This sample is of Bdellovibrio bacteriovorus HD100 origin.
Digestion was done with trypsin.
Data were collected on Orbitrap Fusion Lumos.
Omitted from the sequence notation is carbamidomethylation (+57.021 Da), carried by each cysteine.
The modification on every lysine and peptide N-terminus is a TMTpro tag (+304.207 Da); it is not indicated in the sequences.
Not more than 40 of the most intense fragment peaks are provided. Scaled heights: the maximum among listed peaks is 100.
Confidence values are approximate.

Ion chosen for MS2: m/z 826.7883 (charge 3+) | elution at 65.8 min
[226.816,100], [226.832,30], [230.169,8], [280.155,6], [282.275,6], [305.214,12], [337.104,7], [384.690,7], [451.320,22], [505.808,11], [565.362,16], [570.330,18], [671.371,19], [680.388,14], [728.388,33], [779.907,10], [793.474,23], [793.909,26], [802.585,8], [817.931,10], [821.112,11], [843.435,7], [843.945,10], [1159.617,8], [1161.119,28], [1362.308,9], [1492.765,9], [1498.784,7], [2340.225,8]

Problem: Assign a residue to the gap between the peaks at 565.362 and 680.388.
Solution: The gap amounts to 115.026; the matching residue is aspartate (D) at residue mass 115.027.

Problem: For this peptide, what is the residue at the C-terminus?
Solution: Lysine (K).

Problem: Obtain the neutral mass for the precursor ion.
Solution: 2477.343 Da, found by subtracting 1.00728 from the m/z and multiplying the difference by 3.

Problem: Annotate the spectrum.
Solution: 451.320 -> y1+ +K; 565.362 -> y2+ +N; 680.388 -> y3+ +D; 793.474 -> y4+ +I; 505.808 -> b4++; 570.330 -> b5++ +E; 671.371 -> b7++ +MA; 728.388 -> b8++ +N; 793.909 -> b9++ +M; 843.435 -> b10++ +V; 821.112 -> precursor-NH3+++; 305.214 -> tag ion

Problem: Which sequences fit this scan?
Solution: KGTDEMANMVIDNK (secure, 99%)